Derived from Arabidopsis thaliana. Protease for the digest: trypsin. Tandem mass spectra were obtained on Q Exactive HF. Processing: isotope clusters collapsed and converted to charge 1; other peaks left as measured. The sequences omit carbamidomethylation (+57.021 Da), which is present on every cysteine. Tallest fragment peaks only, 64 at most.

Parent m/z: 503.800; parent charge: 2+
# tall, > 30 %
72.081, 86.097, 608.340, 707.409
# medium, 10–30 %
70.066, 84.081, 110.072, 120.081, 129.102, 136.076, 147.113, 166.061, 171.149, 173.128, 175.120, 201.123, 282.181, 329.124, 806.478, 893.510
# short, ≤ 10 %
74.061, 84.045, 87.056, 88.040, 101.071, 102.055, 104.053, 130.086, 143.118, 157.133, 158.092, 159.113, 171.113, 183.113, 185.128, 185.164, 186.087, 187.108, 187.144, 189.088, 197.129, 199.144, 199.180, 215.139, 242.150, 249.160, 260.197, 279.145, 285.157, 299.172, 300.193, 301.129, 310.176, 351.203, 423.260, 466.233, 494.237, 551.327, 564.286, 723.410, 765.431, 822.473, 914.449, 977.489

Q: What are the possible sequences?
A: LSVVGGALYK
Confidence: 0.99

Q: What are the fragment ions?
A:
mz,ion
72.081,Imm-V
84.081,Imm-K-17
86.097,Imm-L/I
129.102,y(1)-18
130.086,y(1)-17
136.076,Imm-Y
147.113,y(1)
157.133,AL-28 internal
159.113,SV-28 internal
171.149,VV-28 internal
173.128,a(2)
183.113,b(2)-18
185.128,AL internal
186.087,GGA internal
187.108,SV internal
199.144,VV internal
201.123,b(2)
242.150,GAL internal
282.181,b(3)-18
285.157,VGGA internal
299.172,GGAL internal
300.193,b(3)
310.176,y(2)
423.260,y(3)
608.340,y(6)
707.409,y(7)
806.478,y(8)
893.510,y(9)

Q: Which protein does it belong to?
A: Acetyl-CoA carboxylase 1 (ACC1, Q38970), residues 555 to 564; it is shared, with other genes numbering 8.

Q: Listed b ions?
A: b2 and b3.

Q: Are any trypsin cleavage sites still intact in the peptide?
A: No site was missed.

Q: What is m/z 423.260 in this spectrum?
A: The peak at m/z 423.260 is y(3): the last 3 residues (LYK), charge 1+.